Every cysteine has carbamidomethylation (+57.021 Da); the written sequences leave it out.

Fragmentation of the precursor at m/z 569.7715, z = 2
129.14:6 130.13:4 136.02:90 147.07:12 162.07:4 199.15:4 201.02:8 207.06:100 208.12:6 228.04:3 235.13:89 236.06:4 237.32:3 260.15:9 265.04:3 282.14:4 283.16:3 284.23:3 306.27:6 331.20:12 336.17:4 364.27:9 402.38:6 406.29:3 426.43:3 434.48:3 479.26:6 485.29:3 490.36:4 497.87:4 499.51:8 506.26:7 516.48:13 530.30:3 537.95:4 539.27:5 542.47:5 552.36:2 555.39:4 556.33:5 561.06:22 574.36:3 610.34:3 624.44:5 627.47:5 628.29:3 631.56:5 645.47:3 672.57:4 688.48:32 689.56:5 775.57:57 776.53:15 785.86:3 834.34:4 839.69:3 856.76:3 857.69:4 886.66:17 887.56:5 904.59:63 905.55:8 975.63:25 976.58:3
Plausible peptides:
- YAESGDNAALK	99%
Theoretical neutral mass: 1137.5302 Da
Share of listed intensity explained: 68%
From protein: DUF305 domain-containing protein (BK022_13360, A0A1S1P4R1)
Species: Methylorubrum extorquens
Precursor neutral mass: 1137.528 Da
Ion assignments: 147.07 y1, 260.15 y2, 331.20 y3, 402.38 y4, 516.48 y5, 631.56 y6, 688.48 y7, 775.57 y8, 904.59 y9, 975.63 y10, 235.13 b2, 364.27 b3, 129.14 y1-H2O, 499.51 y5-NH3, 886.66 y9-H2O, 490.36 b5-H2O, 207.06 a2, 336.17 a3, 561.06 p-H2O^2, 689.56 y7 iso1, 776.53 y8 iso1, 905.55 y9 iso1, 976.58 y10 iso1

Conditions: The sample material stems from Methylorubrum extorquens PA1. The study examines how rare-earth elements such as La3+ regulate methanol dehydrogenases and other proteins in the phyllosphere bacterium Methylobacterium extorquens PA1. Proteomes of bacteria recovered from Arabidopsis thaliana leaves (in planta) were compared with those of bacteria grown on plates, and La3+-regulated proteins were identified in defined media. Recorded for this sample: strain: PA1; material: bacterial cells. Proteins were digested with trypsin. Setup: Orbitrap Fusion, HCD. Fragment m/z values are accurate only to about 0.5.